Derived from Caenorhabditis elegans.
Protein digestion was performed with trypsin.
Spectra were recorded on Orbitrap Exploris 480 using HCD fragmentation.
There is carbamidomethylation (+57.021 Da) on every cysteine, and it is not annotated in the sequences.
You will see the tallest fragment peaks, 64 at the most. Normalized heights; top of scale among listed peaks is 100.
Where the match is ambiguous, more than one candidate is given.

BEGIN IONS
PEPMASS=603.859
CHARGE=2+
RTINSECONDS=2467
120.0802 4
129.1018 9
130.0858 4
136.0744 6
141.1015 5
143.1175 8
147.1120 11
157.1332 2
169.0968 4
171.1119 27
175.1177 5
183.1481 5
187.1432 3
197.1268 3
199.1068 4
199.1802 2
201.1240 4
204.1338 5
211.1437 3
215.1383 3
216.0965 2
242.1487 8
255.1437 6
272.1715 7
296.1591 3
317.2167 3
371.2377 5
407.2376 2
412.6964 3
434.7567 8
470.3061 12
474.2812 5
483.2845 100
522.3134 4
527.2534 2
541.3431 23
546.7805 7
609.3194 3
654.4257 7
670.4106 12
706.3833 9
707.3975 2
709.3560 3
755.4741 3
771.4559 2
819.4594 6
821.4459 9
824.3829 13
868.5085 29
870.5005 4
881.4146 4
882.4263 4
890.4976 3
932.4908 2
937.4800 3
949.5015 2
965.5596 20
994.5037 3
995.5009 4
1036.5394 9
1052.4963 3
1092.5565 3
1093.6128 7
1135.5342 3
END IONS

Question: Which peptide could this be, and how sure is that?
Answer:
* IGAPPTPEALIK (almost certain, 99%)

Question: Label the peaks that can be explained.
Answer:
| m/z | ion |
|---|---|
| 129.10 | y1-H2O |
| 130.09 | y1-NH3 |
| 141.10 | AP-CO internal |
| 143.12 | a2 |
| 147.11 | y1 |
| 169.10 | AP internal |
| 171.11 | b2 |
| 199.11 | PT internal |
| 242.15 | b3 |
| 296.16 | PPT internal |
| 434.76 | y8 2+ |
| 474.28 | y9-H2O 2+ |
| 483.28 | y9 2+ |
| 609.32 | PTPEAL internal |
| 670.41 | y6 |
| 771.46 | y7 |
| 868.51 | y8 |
| 965.56 | y9 |
| 1093.61 | y11 |

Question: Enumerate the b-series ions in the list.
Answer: b2 and b3.

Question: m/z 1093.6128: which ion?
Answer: At m/z 1093.6128: y11, corresponding to the last 11 residues (GAPPTPEALIK), charge 1+.

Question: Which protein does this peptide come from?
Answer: E3 ubiquitin-protein ligase E3D (CELE_Y71H2AM.3, Q2AAC0), residues 71 to 82.

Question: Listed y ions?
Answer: y1, y6, y7, y8, y9 and y11.